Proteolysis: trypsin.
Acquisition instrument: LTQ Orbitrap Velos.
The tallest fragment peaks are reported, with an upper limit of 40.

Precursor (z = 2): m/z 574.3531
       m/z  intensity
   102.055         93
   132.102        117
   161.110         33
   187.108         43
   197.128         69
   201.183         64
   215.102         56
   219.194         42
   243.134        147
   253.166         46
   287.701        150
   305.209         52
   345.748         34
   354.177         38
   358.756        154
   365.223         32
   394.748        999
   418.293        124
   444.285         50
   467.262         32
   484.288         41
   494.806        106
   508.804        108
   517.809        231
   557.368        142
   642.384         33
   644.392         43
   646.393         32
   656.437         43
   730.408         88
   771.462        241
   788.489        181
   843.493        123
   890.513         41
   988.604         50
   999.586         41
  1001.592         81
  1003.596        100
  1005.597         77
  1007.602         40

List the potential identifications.
1) [+304.2054]-LRVDVEL [85%]
2) [+304.2054]-LRVDVEI [5%]
These differ only by I and L, which have the same mass.

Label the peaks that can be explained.
ion	m/z
Imm-E	102.055
y1	132.102
int. VD-CO	187.108
int. VD	215.102
y2-H2O	243.134
whole tag	305.209
b4++	394.748
b1	418.293
b5++	444.285
b6++	508.804
b2-NH3	557.368
b3-NH3	656.437
y6	730.408
b4-NH3	771.462
b4	788.489
b6-NH3	999.586

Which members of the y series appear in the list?
y1 and y6.

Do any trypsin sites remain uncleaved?
1 (after R2).